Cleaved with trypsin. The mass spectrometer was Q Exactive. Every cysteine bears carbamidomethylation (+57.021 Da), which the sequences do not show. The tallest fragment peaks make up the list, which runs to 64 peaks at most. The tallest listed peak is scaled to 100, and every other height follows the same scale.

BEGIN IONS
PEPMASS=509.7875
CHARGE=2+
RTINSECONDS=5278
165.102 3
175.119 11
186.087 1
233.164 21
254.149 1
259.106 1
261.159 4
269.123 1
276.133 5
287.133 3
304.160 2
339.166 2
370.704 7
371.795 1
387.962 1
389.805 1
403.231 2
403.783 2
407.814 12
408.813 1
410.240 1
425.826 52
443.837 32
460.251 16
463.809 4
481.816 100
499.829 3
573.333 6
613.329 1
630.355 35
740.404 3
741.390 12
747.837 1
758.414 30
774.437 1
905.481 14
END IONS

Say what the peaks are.
y1 +R 175.119 | y2 +E 304.160 | y3 +V 403.231 | y4 +G 460.251 | y5 +I 573.333 | y6 +G 630.355 | y7 +Q 758.414 | y8 +F 905.481 | b2 +IF 261.159 | y2-NH3 287.133 | y6-NH3 613.329 | y7-H2O 740.404 | y7-NH3 741.390 | y7-H2O^2 370.704 | a2 233.164 | int. QG 186.087 | int. FQ 276.133

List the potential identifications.
IFQGIGVER 0.99

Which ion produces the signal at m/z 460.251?
Ion y4 is the peak at m/z 460.251: the last 4 residues (GVER), charge 1+.

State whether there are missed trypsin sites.
Missed sites: 0.